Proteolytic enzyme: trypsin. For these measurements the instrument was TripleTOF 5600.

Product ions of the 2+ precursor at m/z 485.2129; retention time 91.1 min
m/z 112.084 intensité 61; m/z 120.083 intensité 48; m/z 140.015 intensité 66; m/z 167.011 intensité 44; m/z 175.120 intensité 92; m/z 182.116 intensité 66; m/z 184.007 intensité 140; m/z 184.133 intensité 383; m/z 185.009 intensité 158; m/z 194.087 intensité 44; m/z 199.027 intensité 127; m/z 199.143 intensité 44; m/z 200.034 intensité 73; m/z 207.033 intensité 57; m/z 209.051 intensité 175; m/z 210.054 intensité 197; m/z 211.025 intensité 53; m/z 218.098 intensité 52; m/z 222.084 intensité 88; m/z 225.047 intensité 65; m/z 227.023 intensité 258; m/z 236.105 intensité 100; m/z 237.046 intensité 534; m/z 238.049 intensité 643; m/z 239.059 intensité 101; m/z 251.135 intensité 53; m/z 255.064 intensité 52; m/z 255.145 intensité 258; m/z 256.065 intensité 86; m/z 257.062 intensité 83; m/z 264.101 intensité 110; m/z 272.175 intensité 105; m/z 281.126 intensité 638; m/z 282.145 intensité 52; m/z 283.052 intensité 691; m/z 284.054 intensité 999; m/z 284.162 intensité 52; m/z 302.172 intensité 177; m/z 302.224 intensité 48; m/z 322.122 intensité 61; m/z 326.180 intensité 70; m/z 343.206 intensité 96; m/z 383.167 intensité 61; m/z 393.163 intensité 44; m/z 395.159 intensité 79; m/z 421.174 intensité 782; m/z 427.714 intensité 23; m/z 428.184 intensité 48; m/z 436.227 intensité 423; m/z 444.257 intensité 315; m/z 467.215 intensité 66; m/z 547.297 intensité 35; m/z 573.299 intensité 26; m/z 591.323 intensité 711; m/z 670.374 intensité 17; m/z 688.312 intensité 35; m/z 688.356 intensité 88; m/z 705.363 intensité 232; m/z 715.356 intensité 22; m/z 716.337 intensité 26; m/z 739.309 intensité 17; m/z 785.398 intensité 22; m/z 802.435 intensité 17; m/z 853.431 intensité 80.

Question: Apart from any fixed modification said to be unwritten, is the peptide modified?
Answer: Yep: phosphorylation on S1.

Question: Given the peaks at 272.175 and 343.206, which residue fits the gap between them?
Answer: The separation is 71.031, consistent with alanine (A) at residue mass 71.037.

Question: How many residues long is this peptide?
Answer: 8 amino acid residues.

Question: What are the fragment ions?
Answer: 591.323 y5 | 281.126 b3-H3PO4 | 436.227 p-H3PO4++ | 444.257 y4 | 255.145 y2-NH3 | 705.363 y6 | 272.175 y2 | 343.206 y3 | 175.120 y1 | 326.180 y3-NH3 | 120.083 F immonium | 785.398 y7-NH3 | 802.435 y7

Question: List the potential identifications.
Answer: S(ph)PNFTAPR
Confidence: 0.99
Other possibilities: none

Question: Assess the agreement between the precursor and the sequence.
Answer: From the calculated m/z, 485.2131, an error of -0.5 ppm follows.

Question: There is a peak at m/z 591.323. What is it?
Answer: At m/z 591.323: y5, corresponding to the last 5 residues (FTAPR), charge 1+.

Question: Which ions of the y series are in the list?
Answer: y1, y2, y3, y4, y5, y6 and y7.

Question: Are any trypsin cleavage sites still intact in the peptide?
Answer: Zero missed sites.